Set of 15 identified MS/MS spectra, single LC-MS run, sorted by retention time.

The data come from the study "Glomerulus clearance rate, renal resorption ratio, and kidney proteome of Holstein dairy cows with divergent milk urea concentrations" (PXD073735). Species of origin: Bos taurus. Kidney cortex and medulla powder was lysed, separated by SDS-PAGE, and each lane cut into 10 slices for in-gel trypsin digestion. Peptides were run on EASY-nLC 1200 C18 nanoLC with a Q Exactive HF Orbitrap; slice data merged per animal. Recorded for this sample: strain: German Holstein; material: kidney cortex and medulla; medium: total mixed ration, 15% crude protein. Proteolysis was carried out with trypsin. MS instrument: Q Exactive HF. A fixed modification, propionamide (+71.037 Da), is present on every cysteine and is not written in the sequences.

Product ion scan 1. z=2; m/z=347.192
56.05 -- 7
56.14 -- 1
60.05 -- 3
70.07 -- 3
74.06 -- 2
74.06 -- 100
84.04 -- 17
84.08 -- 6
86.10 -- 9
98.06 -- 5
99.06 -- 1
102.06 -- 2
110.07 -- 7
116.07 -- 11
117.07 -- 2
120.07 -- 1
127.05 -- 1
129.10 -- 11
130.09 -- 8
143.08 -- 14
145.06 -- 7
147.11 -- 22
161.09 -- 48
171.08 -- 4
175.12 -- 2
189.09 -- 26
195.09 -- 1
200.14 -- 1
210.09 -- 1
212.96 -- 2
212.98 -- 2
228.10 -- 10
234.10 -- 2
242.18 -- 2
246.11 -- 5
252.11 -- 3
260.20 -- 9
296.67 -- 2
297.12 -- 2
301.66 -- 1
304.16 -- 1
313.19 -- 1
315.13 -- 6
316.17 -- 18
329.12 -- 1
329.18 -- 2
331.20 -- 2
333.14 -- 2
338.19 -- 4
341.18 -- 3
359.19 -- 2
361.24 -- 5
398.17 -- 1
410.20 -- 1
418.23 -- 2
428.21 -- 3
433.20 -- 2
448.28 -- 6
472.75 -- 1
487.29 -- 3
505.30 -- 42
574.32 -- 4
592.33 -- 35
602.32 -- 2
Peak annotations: 147.11: y_1 +K; 260.20: y_2 +I; 361.24: y_3 +T; 448.28: y_4 +S; 505.30: y_5 +G; 592.33: y_6 +S; 296.67: y_6++; 189.09: b_2 +TS; 246.11: b_3 +G; 333.14: b_4 +S; 129.10: y_1-H2O; 130.09: y_1-NH3; 242.18: y_2-H2O; 487.29: y_5-H2O; 574.32: y_6-H2O; 171.08: b_2-H2O; 228.10: b_3-H2O; 315.13: b_4-H2O; 74.06: a_1; 161.09: a_2; 338.19: prec-H2O++; 117.07: int SG-CO; 127.05: int SG-H2O; 145.06: int SG; 60.05: imm S; 84.08: imm K-NH3; 86.10: imm L/I
Best candidate: TSGSTIK [almost certain]
Monoisotopic mass: 692.3705 Da; Bond coverage: 6 of 6

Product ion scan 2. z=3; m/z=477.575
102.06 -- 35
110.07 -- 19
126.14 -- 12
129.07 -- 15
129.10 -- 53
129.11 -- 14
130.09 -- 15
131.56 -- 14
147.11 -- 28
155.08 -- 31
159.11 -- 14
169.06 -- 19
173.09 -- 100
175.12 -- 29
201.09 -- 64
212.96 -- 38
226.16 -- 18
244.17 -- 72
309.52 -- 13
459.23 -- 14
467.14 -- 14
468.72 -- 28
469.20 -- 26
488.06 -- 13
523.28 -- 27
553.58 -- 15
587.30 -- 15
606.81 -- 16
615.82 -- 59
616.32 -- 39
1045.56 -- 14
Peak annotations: 147.11: y_1 +K; 244.17: y_2 +P; 1045.56: y_9; 523.28: y_9++; 587.30: y_10++ +Q; 615.82: y_11++ +G; 201.09: b_2 +AE; 129.10: y_1-H2O; 130.09: y_1-NH3; 226.16: y_2-H2O; 606.81: y_11-H2O++; 173.09: a_2; 102.06: imm E
Best candidate: AEGQATEDKKEPK [highly likely]
Monoisotopic mass: 1429.7049 Da; Bond coverage: 5 of 12; Protein: SWI/SNF related, matrix associated, actin dependent regulator of chromatin subfamily c member 2 (SMARCC2, F1N4N6)

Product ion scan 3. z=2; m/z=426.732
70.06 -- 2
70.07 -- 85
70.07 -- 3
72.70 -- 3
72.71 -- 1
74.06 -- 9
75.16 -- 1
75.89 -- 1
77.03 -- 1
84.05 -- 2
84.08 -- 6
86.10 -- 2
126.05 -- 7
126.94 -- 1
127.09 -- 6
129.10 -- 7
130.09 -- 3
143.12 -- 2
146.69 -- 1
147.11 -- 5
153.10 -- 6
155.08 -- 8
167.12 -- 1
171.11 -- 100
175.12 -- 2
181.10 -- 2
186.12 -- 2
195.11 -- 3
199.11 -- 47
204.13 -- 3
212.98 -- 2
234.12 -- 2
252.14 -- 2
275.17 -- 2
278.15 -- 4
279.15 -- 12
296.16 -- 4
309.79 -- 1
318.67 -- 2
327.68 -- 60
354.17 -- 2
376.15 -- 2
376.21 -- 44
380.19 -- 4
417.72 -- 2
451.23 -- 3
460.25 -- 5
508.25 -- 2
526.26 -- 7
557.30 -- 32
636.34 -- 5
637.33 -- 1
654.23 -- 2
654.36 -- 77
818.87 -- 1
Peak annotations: 147.11: y_1 +K; 204.13: y_2 +G; 275.17: y_3 +A; 460.25: y_5 +GQ; 557.30: y_6 +P; 279.15: y_6++; 654.36: y_7 +P; 327.68: y_7++; 376.21: y_8++ +P; 199.11: b_2 +TP; 296.16: b_3 +P; 129.10: y_1-H2O; 130.09: y_1-NH3; 186.12: y_2-H2O; 637.33: y_7-NH3; 181.10: b_2-H2O; 278.15: b_3-H2O; 74.06: a_1; 171.11: a_2; 127.09: int PG-CO; 155.08: int PG; 167.12: int PP-CO; 195.11: int PP; 252.14: int PPG; 354.17: int PGQA; 380.19: int PPGQ; 451.23: int PPGQA; 508.25: int PPGQAG; 70.07: imm P; 84.05: imm Q-NH3; 84.08: imm K-NH3
Best candidate: TPPPGQAGK [almost certain]
Monoisotopic mass: 851.4501 Da; Bond coverage: 7 of 8; Protein: Acyl-CoA synthetase short-chain family member 3, mitochondrial (ACSS3, A7MB45)

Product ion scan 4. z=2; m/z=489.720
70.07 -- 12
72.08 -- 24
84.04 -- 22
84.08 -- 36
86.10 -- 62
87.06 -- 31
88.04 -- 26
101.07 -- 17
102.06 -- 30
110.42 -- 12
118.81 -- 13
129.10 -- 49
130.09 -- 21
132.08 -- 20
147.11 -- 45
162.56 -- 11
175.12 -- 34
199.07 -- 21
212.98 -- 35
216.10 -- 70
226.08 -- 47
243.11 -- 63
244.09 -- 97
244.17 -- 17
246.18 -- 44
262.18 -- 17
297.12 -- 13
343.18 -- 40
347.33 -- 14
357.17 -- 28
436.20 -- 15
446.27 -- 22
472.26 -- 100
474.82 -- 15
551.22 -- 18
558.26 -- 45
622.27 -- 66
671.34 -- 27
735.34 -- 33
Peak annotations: 175.12: y_1 +R; 436.20: y_3 +M[+15.9949]N; 551.22: y_4 +D; 622.27: y_5 +A; 735.34: y_6 +I; 244.09: b_2 +NE; 357.17: b_3 +I; 558.26: y_5-CH4SO; 671.34: y_6-CH4SO; 226.08: b_2-H2O; 87.06: a_1; 216.10: a_2; 84.04: imm E-H2O; 86.10: imm L/I; 88.04: imm D; 102.06: imm E
Best candidate: NEIADM[+15.9949]NR [almost certain]
Monoisotopic mass: 977.4236 Da; Bond coverage: 5 of 7; Protein: Keratin, type II cytoskeletal 7 (KRT7, Q29S21)

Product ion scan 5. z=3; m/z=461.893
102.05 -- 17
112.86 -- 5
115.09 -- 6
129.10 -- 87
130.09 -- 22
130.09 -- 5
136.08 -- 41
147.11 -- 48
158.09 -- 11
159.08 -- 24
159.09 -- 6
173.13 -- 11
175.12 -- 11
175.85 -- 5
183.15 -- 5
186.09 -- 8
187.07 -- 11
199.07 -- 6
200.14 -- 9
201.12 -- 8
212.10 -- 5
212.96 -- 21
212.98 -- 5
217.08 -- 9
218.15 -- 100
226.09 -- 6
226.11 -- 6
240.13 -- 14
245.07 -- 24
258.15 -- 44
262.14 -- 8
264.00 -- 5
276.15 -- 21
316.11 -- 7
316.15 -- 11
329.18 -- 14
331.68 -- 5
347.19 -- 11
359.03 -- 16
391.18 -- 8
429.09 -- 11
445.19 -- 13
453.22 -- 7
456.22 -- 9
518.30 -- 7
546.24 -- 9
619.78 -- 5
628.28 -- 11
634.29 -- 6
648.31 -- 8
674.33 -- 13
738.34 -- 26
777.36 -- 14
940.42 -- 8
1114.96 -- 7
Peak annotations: 147.11: y_1 +K; 276.15: y_2 +E; 391.18: y_3 +D; 648.31: y_5 +EK; 777.36: y_6 +E; 940.42: y_7 +Y; 628.28: y_10++ +SDL; 129.10: y_1-H2O; 130.09: y_1-NH3; 258.15: y_2-H2O; 316.15: y_5-NH3++; 619.78: y_10-NH3++; 546.24: b_9-NH3++; 456.22: prec-NH3+++; 102.05: imm E; 136.08: imm Y
Best candidate: KSDLYEEKDEK [almost certain]
Monoisotopic mass: 1382.6565 Da; Bond coverage: 7 of 10; Protein: Large ribosomal subunit protein mL46 (MRPL46, Q3SZ22)

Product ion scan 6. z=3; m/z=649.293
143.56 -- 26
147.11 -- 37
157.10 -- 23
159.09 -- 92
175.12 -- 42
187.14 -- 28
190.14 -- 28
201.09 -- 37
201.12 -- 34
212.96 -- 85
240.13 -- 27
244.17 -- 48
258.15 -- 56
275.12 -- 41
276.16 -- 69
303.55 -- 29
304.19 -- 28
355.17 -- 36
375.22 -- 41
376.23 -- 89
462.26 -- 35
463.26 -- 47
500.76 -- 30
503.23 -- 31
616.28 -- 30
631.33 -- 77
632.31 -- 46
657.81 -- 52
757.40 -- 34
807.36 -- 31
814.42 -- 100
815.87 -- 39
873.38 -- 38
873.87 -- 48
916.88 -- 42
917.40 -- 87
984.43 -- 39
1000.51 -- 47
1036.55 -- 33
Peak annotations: 147.11: y_1 +K; 244.17: y_2 +P; 757.40: y_8; 814.42: y_9 +G; 500.76: y_10++ +W; 657.81: y_14++; 815.87: y_17++ +NSD; 873.38: y_18++ +D; 201.12: b_2 +IS; 159.09: imm W; 873.87: y_18++ iso1
Best candidate: ISDNSDGGEAWGGGGEGRPK [highly likely]
Monoisotopic mass: 1944.8562 Da; Bond coverage: 8 of 19; Protein: ADP-ribosylation factor GTPase-activating protein 1 (ARFGAP1, Q0V8A7)

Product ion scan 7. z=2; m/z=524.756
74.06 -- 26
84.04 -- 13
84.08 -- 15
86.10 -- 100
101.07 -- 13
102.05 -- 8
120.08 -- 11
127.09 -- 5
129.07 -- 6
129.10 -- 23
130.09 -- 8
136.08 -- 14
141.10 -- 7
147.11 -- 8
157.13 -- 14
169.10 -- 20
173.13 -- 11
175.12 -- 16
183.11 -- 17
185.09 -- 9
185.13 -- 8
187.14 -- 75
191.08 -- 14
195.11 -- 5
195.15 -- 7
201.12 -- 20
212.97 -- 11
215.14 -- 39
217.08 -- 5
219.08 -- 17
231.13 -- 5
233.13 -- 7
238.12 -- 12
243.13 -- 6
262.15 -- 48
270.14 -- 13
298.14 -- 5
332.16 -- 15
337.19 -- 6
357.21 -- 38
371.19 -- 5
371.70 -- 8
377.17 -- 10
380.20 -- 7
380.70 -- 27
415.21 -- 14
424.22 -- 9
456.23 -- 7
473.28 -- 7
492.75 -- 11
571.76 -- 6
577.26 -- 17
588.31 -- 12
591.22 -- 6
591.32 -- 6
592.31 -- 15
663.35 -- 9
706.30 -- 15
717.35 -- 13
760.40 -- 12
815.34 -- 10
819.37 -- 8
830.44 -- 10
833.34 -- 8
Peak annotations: 175.12: y_1 +R; 262.15: y_2 +S; 456.23: y_4 +HG; 717.35: y_6 +NF; 830.44: y_7 +L; 219.08: b_2 +MS; 332.16: b_3 +L; 191.08: a_2; 86.10: imm L/I; 120.08: imm F
Best candidate: MSLNFHGSR [highly likely]
Monoisotopic mass: 1047.4920 Da; Bond coverage: 5 of 8; Protein: Interleukin-6 receptor subunit alpha (IL6R, A0AAA9RUS8)

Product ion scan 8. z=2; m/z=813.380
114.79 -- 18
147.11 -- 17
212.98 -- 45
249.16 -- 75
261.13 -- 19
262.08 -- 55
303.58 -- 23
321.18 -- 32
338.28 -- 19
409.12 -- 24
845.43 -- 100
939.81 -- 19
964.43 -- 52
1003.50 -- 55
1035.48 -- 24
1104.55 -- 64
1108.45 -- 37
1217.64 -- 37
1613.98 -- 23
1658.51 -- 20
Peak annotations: 147.11: y_1 +K; 845.43: y_8; 1003.50: y_10 +GT; 1104.55: y_11 +T; 1217.64: y_12 +L; 262.08: b_2 +SC; 409.12: b_3 +M[+15.9949]; 261.13: int M[+15.9949]L
Best candidate: SCM[+15.9949]LTGTPESVQSAK [highly likely]
Monoisotopic mass: 1624.7437 Da; Bond coverage: 6 of 14; Protein: Far upstream element binding protein 1 (FUBP1, A0AAF6DMH3)

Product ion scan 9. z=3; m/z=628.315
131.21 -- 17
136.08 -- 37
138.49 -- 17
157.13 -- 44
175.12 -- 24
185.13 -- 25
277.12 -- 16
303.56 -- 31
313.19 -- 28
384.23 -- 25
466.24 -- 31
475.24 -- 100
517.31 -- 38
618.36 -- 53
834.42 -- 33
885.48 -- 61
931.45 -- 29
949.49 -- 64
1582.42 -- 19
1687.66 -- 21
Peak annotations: 175.12: y_1 +R; 517.31: y_5; 618.36: y_6 +T; 949.49: y_9 +PSM[+15.9949]; 475.24: y_9++; 185.13: b_2 +AL; 313.19: b_3 +Q; 384.23: b_4 +A; 834.42: y_8-H2O; 885.48: y_9-CH4SO; 931.45: y_9-H2O; 466.24: y_9-H2O++; 157.13: a_2; 136.08: imm Y
Best candidate: ALQAAYGTSAPSM[+15.9949]TSAALR [highly likely]
Monoisotopic mass: 1881.9255 Da; Bond coverage: 7 of 18; Protein: Aldo-keto reductase family 7 member A2 (AKR7A2, A0AAA9S338)

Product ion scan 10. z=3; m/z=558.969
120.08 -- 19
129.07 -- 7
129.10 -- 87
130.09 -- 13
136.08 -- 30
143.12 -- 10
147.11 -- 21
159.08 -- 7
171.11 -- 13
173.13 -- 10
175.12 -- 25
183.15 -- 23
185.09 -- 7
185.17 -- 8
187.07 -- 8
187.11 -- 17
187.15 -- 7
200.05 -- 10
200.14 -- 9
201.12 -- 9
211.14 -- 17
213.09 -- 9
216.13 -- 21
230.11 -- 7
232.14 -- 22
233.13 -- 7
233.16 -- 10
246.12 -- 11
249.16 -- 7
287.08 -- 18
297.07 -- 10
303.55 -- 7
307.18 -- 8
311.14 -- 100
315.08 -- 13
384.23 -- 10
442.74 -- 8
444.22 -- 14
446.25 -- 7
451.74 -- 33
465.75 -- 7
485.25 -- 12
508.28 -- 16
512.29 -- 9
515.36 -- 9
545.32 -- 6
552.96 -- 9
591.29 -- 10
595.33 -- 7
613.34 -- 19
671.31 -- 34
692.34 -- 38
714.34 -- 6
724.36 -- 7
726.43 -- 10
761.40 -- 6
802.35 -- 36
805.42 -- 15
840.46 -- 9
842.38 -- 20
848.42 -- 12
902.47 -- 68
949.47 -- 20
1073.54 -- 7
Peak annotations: 147.11: y_1 +K; 446.25: y_4 +DAL; 545.32: y_5 +V; 848.42: y_7 +CE; 949.47: y_8 +T; 384.23: b_3 +RQV; 512.29: b_4 +Q; 613.34: b_5 +T; 307.18: b_5++; 726.43: b_6 +L; 129.10: y_1-H2O; 130.09: y_1-NH3; 595.33: b_5-H2O; 552.96: prec-H2O+++
Best candidate: RQVQTLTCEVDALK [highly likely]
Monoisotopic mass: 1673.8771 Da; Bond coverage: 8 of 13; Protein: Vimentin (VIM, P48616)

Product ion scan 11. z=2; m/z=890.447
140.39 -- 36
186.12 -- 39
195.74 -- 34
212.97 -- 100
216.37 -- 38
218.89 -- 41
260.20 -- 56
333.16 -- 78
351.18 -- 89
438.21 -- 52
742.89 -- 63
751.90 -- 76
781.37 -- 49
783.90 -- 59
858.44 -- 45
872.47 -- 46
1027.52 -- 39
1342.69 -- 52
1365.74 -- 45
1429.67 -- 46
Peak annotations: 260.20: y_2 +LK; 781.37: y_7; 1027.52: y_9 +FV; 1342.69: y_12 +TLT; 783.90: y_14++ +HS; 351.18: b_3 +NVH; 438.21: b_4 +S; 751.90: y_14-CH4SO++; 333.16: b_3-H2O; 186.12: a_2
Best candidate: NVHSTLTFVTM[+15.9949]SGELK [highly likely]
Monoisotopic mass: 1778.8873 Da; Bond coverage: 6 of 15; Protein: Phenazine biosynthesis-like domain-containing protein (PBLD, Q2HJF4)

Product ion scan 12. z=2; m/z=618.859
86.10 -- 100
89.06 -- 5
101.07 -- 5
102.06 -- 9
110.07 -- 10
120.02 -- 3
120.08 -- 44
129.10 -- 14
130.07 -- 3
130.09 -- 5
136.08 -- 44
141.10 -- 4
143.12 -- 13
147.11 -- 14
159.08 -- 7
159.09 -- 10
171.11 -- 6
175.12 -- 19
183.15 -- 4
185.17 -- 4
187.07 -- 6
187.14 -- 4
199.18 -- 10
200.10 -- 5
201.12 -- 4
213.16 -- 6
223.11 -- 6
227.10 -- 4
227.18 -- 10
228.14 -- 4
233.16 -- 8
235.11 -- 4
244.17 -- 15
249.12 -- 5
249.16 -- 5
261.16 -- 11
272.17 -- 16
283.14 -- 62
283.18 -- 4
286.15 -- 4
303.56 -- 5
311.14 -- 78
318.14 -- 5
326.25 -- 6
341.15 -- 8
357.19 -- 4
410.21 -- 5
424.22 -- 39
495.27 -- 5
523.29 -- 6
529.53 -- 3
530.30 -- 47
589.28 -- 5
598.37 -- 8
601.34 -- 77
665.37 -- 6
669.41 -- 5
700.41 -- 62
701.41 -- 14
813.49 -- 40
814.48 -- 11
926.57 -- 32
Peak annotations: 175.12: y_1 +R; 530.30: y_5; 601.34: y_6 +A; 700.41: y_7 +V; 813.49: y_8 +L; 926.57: y_9 +L; 311.14: b_2 +YF; 424.22: b_3 +L; 286.15: y_2-NH3; 357.19: y_3-NH3; 283.14: a_2; 143.12: int VA-CO; 171.11: int VA; 185.17: int LV-CO; 199.18: int LL-CO; 200.10: int AQ; 213.16: int LV; 227.18: int LL; 228.14: int VAG; 233.16: int FL-CO; 261.16: int FL; 86.10: imm L/I; 101.07: imm Q; 120.08: imm F; 136.08: imm Y
Best candidate: YFLLVAGVAQR [almost certain]
Monoisotopic mass: 1235.7026 Da; Bond coverage: 6 of 10; Protein: long-chain-fatty-acid--CoA ligase (SLC27A2, F1MQP2)

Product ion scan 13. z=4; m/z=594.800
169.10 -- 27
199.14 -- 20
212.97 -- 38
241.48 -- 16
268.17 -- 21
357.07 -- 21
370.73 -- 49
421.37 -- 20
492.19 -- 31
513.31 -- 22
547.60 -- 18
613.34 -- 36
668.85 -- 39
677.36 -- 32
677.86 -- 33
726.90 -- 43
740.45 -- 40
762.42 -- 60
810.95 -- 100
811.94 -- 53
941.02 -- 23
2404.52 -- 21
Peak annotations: 513.31: y_4; 740.45: y_6 +AR; 370.73: y_6++; 613.34: y_10++; 677.36: y_11++ +Q; 726.90: y_12++ +V; 762.42: y_13++ +A; 810.95: y_14++ +P; 668.85: y_11-NH3++; 492.19: b_4-H2O; 169.10: int PA; 268.17: int VPA; 677.86: y_11++ iso1
Best candidate: TCFSM[+15.9949]VPAVQQELDARPQLR [highly likely]
Monoisotopic mass: 2375.1726 Da; Bond coverage: 7 of 19; Protein: Isochorismatase domain-containing protein 2 (ISOC2, Q32KX0)

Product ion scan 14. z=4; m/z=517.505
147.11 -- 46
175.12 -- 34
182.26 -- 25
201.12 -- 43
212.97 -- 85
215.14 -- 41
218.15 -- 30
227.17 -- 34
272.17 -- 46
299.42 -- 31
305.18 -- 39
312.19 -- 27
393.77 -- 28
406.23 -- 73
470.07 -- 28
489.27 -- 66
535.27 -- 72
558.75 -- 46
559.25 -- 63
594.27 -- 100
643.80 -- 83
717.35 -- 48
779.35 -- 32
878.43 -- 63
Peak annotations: 147.11: y_1 +K; 218.15: y_2 +A; 305.18: y_3 +S; 406.23: y_4 +T; 535.27: y_5 +E; 558.75: b_10++; 594.27: b_11++ +A; 643.80: b_12++ +V; 717.35: b_13++ +F; 201.12: y_2-NH3; 559.25: b_10++ iso1
Best candidate: DAKDYADSIHAVFVETSAK [almost certain]
Monoisotopic mass: 2065.9956 Da; Bond coverage: 9 of 18; Protein: RAB22A, member RAS onco family (RAB22A, F1MHP4)

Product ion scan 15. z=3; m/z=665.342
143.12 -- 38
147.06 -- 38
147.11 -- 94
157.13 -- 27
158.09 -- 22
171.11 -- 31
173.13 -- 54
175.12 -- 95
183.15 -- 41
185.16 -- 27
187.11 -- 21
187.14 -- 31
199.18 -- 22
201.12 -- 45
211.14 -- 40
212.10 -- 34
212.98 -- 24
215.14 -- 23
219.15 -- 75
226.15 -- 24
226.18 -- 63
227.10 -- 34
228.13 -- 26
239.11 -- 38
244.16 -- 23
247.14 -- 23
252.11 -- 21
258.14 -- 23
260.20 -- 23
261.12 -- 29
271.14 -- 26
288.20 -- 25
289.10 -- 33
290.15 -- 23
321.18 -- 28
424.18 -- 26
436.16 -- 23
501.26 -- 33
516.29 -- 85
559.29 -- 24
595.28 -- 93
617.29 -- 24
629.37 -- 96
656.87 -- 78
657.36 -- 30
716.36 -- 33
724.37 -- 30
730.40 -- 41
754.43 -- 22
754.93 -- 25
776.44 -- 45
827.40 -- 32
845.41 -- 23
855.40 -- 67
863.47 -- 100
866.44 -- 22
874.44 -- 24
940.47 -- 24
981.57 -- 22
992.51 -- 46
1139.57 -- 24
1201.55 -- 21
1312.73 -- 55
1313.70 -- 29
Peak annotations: 147.11: y_1 +K; 260.20: y_2 +I; 187.14: y_3++ +L; 981.57: y_9; 1312.73: y_12 +PYA; 656.87: y_12++; 730.40: y_13++ +F; 874.44: y_15++ +CN; 247.14: b_2 +VF; 219.15: a_2
Best candidate: VFCNFPYASHLAEALIK [highly likely]
Monoisotopic mass: 1993.0132 Da; Bond coverage: 7 of 16; Protein: Ubiquitin conjugation factor E4 A (UBE4A, A5PKG6)
Further peaks fit a co-eluting peptide: THNLEPYFESFINNLR (3+, m/z 665.33): 175.12: y_1; 239.11: b_2; 288.20: y_2; 516.29: y_4; 595.28: b_5; 629.37: y_5; 776.44: y_6; 855.40: b_7; 863.47: y_7; 992.51: y_8